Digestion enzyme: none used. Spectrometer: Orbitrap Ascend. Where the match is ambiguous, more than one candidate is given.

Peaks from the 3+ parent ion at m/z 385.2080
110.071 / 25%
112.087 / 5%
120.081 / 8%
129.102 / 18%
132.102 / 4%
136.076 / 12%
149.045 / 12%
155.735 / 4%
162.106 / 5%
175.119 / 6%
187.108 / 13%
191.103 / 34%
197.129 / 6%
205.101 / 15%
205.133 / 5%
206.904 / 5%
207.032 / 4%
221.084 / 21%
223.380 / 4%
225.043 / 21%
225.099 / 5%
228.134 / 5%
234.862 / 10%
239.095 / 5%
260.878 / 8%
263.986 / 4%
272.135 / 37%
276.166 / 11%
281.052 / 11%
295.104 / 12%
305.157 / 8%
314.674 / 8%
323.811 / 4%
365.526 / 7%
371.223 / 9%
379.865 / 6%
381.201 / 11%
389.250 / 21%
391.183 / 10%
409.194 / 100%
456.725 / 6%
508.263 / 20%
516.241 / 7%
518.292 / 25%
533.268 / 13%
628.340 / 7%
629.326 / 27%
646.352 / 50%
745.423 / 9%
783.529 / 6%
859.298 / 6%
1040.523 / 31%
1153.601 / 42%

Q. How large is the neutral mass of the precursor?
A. 1152.602 Da, the result of (m/z minus 1.00728) times 3.

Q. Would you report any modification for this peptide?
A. Nope.

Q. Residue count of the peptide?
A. Number of residues: 9.

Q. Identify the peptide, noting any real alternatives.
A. RDHVQETRL (prob. 99%)

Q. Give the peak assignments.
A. b3 409.194; y5 646.352; p 1153.601; b2 272.135; y5-17 629.326; y4 518.292; imm H 110.071; y3 389.250; b4 508.263; b3(2+) 205.101; a3 381.201; b3-18 391.183; y6 745.423; y5-18(2+) 314.674; y5-18 628.340; int VQ 228.134; imm R-17 112.087; y1 132.102

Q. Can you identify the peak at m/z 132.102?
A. m/z 132.102 is y1: the last residue (L), charge 1+.

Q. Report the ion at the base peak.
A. At m/z 409.194: b3, corresponding to the first 3 residues (RDH), charge 1+.